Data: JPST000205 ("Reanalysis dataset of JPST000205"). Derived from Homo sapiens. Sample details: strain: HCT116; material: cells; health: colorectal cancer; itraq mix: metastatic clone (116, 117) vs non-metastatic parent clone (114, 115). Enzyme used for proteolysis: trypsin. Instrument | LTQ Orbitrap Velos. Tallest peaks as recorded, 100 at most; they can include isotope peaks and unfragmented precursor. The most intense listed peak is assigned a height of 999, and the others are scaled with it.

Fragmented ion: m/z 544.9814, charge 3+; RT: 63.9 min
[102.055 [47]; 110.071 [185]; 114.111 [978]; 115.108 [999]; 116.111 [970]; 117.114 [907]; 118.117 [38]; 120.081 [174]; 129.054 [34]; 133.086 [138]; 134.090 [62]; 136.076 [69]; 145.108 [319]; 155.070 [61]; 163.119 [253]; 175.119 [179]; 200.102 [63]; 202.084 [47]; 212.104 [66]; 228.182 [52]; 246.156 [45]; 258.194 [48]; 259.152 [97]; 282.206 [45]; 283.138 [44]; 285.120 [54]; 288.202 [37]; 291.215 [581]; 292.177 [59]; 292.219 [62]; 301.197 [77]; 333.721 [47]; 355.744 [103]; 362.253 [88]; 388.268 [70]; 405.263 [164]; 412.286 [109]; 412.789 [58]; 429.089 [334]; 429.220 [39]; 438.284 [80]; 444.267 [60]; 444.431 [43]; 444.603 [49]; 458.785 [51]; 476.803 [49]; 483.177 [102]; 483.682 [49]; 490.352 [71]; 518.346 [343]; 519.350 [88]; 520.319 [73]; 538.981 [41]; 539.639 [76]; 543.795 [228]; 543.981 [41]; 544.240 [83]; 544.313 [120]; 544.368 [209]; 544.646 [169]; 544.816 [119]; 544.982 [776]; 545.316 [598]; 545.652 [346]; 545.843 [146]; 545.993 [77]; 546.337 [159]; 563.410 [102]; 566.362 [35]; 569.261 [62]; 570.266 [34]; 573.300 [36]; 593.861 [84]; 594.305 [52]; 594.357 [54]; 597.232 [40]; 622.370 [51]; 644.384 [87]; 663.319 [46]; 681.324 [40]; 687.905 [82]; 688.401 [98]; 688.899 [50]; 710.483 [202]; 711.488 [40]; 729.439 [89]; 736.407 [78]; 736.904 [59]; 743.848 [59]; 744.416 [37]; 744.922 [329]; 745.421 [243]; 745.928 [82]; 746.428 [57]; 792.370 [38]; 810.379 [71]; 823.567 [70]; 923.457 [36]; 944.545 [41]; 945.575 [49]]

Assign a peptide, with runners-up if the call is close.
[+144.1021]-NSTFSEIFK[+144.1021]K[+144.1021] (prob. 99%)

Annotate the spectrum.
102.055 -> immonium E; 114.111 -> tag reporter; 115.108 -> tag reporter; 116.111 -> tag reporter; 117.114 -> tag reporter; 118.117 -> tag reporter 13C; 120.081 -> immonium F; 145.108 -> cleaved tag; 259.152 -> b1; 282.206 -> y2²⁺; 291.215 -> y1; 292.219 -> y1 13C; 355.744 -> y3²⁺; 412.286 -> y4²⁺; 412.789 -> y4²⁺ 13C; 429.220 -> b3-H2O; 476.803 -> y5²⁺; 520.319 -> y6²⁺; 538.981 -> precursor-H2O³⁺; 544.982 -> precursor³⁺; 545.316 -> precursor³⁺ 13C; 545.652 -> precursor³⁺ 13C2; 545.993 -> precursor³⁺ 13C3; 563.410 -> y2; 593.861 -> y7²⁺; 594.305 -> b4; 594.357 -> y7²⁺ 13C; 644.384 -> y8²⁺; 663.319 -> b5-H2O; 681.324 -> b5; 687.905 -> y9²⁺; 688.401 -> y9²⁺ 13C; 688.899 -> y9²⁺ 13C2; 710.483 -> y3; 711.488 -> y3 13C; 792.370 -> b6-H2O; 810.379 -> b6; 823.567 -> y4; 923.457 -> b7

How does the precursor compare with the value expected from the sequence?
The m/z calculates to 544.9822, so the error is -1.5 ppm.